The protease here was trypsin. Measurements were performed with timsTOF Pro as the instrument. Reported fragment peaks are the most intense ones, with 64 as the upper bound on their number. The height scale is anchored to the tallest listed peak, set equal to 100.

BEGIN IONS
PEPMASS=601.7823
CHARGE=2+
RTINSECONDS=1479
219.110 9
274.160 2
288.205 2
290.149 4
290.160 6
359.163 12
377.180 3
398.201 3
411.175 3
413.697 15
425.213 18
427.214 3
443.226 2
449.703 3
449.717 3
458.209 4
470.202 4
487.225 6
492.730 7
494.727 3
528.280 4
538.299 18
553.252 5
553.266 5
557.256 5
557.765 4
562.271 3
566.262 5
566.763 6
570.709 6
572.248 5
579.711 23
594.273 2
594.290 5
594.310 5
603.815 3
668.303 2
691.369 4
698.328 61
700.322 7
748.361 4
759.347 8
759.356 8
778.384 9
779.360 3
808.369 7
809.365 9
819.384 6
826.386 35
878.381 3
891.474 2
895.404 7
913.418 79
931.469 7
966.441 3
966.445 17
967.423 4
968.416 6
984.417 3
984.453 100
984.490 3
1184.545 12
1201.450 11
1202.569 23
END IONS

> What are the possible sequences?
AFASQC(cam)LYSR
Match probability: 0.99
Other contenders: none in contention

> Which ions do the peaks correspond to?
219.110: b2, 290.149: b3, 377.180: b4, 413.697: y6 2+, 425.213: y3, 487.225: b5-H2O, 492.730: y8 2+, 538.299: y4, 557.256: y9-H2O 2+, 566.262: y9 2+, 566.763: y9 2+ iso1, 698.328: y5, 808.369: y6-H2O, 809.365: y6-NH3, 826.386: y6, 895.404: y7-H2O, 913.418: y7, 966.445: y8-H2O, 967.423: y8-NH3, 984.453: y8

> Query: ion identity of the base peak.
The ion y8 gives the peak at m/z 984.453; it corresponds to the last 8 residues (ASQCLYSR), charge 1+.